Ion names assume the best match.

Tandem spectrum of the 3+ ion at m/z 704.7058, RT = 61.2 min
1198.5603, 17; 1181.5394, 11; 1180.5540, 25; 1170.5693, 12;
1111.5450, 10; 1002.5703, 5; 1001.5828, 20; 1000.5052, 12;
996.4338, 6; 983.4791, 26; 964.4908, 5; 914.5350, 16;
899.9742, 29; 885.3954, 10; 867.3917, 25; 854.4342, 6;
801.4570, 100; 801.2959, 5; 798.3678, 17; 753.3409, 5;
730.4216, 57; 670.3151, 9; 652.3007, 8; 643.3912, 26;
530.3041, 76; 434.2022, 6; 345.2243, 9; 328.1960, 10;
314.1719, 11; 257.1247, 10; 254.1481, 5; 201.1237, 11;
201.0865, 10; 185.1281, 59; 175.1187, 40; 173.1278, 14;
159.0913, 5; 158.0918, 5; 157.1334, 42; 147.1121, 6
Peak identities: {"175.1187": "y1 +R", "345.2243": "y3 +AV", "530.3041": "y5 +GQ", "643.3912": "y6 +L", "730.4216": "y7 +S", "801.4570": "y8 +A", "914.5350": "y9 +I", "1001.5828": "y10 +S", "899.9742": "y17++", "964.4908": "y18++ +E", "185.1281": "b2 +LA", "314.1719": "b3 +E", "854.4342": "b8", "983.4791": "b9 +E", "1111.5450": "b10 +Q", "1198.5603": "b11 +S", "158.0918": "y1-NH3", "328.1960": "y3-NH3", "1180.5540": "b11-H2O", "1181.5394": "b11-NH3", "157.1334": "a2", "1170.5693": "a11", "173.1278": "int SI-CO", "201.0865": "int AE", "201.1237": "int SI", "257.1247": "int GQA", "670.3151": "int PDRTAE"}
Peptide matches:
- LAEPDRTAEQSIASLGQAVR (confidence 0.99)
Modifications: none
Molecular formula: C88H150N28O32
Calculated mass: 2111.0971 Da
Bond coverage: 12 of 19
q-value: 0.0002
Order not fixed by the main ion series: L1-A2, P4-A8, G16-Q17, A18-V19

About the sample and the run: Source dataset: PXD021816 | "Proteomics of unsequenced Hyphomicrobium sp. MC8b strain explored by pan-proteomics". Source species: Hyphomicrobium sp. MC8b. Sample conditions: strain: MC8b; material: cells; medium: mineral minimal medium; time: exponential phase; genome: PRJEB40967. Digestion enzyme: trypsin. Recorded on Q Exactive HF.